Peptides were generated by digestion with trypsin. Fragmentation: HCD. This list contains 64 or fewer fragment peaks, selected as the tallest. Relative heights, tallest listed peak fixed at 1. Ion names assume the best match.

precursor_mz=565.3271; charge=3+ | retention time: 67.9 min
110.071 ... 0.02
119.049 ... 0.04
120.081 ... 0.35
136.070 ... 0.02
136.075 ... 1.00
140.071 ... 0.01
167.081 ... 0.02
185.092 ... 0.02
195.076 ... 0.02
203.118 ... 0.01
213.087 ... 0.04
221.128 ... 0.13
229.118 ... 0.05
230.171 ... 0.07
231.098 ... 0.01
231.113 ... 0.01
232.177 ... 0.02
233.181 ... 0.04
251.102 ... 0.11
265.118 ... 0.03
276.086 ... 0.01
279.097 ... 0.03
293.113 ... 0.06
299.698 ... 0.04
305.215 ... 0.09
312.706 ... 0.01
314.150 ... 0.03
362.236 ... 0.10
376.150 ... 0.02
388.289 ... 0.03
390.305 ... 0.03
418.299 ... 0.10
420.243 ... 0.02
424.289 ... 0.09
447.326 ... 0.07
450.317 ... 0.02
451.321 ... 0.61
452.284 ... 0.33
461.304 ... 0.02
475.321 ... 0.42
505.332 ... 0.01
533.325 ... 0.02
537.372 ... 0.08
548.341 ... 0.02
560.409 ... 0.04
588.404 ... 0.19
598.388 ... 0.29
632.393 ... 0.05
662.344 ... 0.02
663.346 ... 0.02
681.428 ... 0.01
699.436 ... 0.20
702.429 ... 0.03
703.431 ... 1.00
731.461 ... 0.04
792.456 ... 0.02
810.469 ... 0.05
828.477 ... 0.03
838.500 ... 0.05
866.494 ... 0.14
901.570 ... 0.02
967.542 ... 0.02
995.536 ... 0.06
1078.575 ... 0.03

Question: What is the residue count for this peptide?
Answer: 9 residues.

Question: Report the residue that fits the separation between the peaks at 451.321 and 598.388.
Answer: For a gap of 147.067, the match is phenylalanine (F), with residue mass 147.068.

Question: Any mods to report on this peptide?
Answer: Yes. What should be reported: a TMTpro tag on the N-terminus and a TMTpro tag on K9.

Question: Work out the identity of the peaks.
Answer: y1 at 451.32, y2 at 598.39, y2²⁺ at 299.70, y3 at 699.44, y4 at 828.48, b1 at 362.24, b2 at 475.32, b3 at 588.40, b4 at 703.43, b5 at 866.49, b6 at 995.54, y3-H2O at 681.43, y4-H2O at 810.47, b7-H2O at 1078.58, a2 at 447.33, a3 at 560.41, a5 at 838.50, a6 at 967.54, int ET-H2O at 213.09, int ID at 229.12, int ET at 231.10, int DY-CO at 251.10, int YE-CO at 265.12, int DY at 279.10, int YE at 293.11, F immonium at 120.08, Y immonium at 136.08, whole tag at 305.22

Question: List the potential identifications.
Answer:
* (+304.21)-GLIDYETFK(+304.21)	0.99

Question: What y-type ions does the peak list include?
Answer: y1, y2, y3 and y4.

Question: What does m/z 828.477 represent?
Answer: Peak m/z 828.477 -> y4: the last 4 residues (ETFK), charge 1+.

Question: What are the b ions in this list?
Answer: b1, b2, b3, b4, b5 and b6.

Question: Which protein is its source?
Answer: Desmoplakin (DSP, P15924), residues 2486 to 2494.